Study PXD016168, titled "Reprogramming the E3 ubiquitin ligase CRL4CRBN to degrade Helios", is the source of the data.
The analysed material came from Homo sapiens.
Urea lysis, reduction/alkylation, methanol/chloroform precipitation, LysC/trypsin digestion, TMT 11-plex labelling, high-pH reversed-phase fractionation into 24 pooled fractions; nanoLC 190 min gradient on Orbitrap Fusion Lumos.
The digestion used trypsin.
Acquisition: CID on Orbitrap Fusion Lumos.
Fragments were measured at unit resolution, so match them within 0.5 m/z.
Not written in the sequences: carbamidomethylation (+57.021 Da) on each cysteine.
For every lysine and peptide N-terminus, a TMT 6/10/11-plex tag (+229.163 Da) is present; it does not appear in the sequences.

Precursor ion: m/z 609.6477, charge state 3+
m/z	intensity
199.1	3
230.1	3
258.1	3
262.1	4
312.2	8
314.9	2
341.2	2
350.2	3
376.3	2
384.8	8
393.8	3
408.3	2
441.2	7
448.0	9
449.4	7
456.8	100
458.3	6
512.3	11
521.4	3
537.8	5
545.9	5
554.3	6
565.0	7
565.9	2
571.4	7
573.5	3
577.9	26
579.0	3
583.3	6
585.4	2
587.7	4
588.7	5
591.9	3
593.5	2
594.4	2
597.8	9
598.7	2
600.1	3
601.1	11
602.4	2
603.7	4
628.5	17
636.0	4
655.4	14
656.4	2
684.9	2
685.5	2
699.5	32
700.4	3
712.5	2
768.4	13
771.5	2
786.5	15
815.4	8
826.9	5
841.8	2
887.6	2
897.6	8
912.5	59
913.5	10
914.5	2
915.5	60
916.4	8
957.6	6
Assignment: VELGASEPCTLEHR
Confidence in the match: 0.99
Competing matches: none in contention
PTMs: only the fixed ones; Calculated mass: 1825.9195 Da; Intensity explained: 74%; Bond coverage: 10 of 13; Source protein: Tastin (TROAP, Q12815); Protein positions: 639-652; Order taken from the database: V1-L3, H13-R14
Explained peaks: y2 312.2 | y3 441.2 | y4 554.3 | y5 655.4 | y6 815.4 | y7 912.5 | y7^2+ 456.8 | y8^2+ 521.4 | y9^2+ 565.0 | b3 571.4 | b4 628.5 | b5 699.5 | b6 786.5 | b7 915.5 | y7-H2O^2+ 448.0 | y8-H2O^2+ 512.3 | b6-H2O 768.4 | b7-H2O 897.6 | b9-H2O^2+ 577.9 | y5 13C 656.4 | b5 13C 700.4 | y7 13C 913.5 | b7 13C 916.4